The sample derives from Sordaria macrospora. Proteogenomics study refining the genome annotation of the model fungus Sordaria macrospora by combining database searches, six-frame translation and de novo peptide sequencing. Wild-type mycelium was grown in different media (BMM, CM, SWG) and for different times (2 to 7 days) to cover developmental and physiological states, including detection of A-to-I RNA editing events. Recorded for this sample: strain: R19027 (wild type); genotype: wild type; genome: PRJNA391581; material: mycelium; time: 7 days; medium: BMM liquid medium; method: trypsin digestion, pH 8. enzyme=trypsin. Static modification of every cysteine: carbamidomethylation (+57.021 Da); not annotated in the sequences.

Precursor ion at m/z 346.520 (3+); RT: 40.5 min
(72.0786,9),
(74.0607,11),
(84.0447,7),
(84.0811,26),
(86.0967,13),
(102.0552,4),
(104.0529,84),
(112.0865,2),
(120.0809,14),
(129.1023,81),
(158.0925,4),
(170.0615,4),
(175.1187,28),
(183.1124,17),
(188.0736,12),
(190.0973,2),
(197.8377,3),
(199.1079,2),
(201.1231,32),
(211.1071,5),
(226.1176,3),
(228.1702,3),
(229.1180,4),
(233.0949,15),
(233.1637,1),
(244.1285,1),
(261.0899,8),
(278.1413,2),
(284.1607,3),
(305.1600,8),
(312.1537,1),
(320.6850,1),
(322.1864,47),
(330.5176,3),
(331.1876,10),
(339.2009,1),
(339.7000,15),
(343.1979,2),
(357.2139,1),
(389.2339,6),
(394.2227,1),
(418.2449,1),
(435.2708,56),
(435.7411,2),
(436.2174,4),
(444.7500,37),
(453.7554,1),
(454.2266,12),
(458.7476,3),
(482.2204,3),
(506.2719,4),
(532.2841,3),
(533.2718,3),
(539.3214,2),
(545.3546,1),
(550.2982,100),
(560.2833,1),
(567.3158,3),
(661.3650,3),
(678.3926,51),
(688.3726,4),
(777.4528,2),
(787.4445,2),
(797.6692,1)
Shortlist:
- MEVKDLFR - very high
Molecular formula: C46H76N12O13S | Calculated monoisotopic mass: 1036.5376 Da | Bonds covered: 7 of 7 | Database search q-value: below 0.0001 | Protein: Aspartate--tRNA ligase, cytoplasmic (SMACR_00193, A0A8S9A0Y6) | Protein's organism: Sordaria macrospora | Order not fixed by the main ion series: none
Annotated peaks: 84.0447: immonium E-H2O, 84.0811: immonium K-NH3, 86.0967: immonium L/I, 102.0552: immonium E, 104.0529: immonium M, 112.0865: immonium R-NH3, 120.0809: immonium F, 158.0925: y1-NH3, 175.1187: y1, 201.1231: int EV-CO, 211.1071: int EV-H2O, 228.1702: int VK, 229.1180: int EV, 233.0949: a2, 244.1285: int KD, 261.0899: b2, 305.1600: y2-NH3, 322.1864: y2, 331.1876: y5-NH3++, 339.2009: int EVK-H2O, 339.7000: y5++, 343.1979: int VKD, 357.2139: int EVK, 389.2339: y6++, 418.2449: y3-NH3, 435.2708: y3, 444.7500: y7-H2O++, 453.7554: y7++, 532.2841: y4-H2O, 533.2718: y4-NH3, 550.2982: y4, 661.3650: y5-NH3, 678.3926: y5